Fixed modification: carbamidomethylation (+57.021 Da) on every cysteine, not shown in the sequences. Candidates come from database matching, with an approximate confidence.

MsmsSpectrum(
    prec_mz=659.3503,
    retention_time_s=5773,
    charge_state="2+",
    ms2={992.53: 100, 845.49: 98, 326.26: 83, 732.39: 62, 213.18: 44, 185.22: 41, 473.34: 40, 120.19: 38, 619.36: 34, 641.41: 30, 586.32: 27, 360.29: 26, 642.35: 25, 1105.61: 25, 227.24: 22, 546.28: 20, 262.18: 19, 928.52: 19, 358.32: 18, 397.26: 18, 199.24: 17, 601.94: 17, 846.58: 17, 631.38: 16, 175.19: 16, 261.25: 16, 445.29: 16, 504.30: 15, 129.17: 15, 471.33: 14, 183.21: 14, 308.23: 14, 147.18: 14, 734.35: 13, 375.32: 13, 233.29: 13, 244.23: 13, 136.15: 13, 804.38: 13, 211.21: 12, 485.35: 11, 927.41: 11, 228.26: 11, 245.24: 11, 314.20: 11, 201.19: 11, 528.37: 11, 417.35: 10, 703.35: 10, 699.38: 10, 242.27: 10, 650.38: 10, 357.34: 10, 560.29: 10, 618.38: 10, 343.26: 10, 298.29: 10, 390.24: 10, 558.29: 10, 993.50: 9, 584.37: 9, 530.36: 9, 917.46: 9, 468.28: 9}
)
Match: N[+0.9840]PLFLLDEIDK 0.99
Mods: deamidation on N1
Elemental formula: C61H96N12O20
Monoisotopic mass: 1316.6864 Da
Order not fixed by the main ion series: none
Fragment assignments:
120.19: imm F
129.17: y1-18
147.18: y1
185.22: a2
213.18: b2
262.18: y2
298.29: a3
308.23: b3-18
326.26: b3
375.32: y3
445.29: a4
473.34: b4
504.30: y4
586.32: b5
601.94: y10^2+
619.36: y5
650.38: p-18^2+
699.38: b6
732.39: y6
845.49: y7
846.58: y7 isotope
992.53: y8
993.50: y8 isotope
1105.61: y9

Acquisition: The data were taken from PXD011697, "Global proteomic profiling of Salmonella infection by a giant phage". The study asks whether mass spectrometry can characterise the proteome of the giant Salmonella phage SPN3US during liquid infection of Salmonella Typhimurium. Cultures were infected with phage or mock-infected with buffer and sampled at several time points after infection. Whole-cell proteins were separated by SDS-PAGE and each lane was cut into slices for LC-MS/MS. The sample: organism: Salmonella enterica serovar Typhimurium; material: cells; medium: M9CA medium with glucose. Protein digestion was performed with trypsin. The peptides were measured on Orbitrap Fusion Lumos. Fragment tolerance: 0.5 m/z.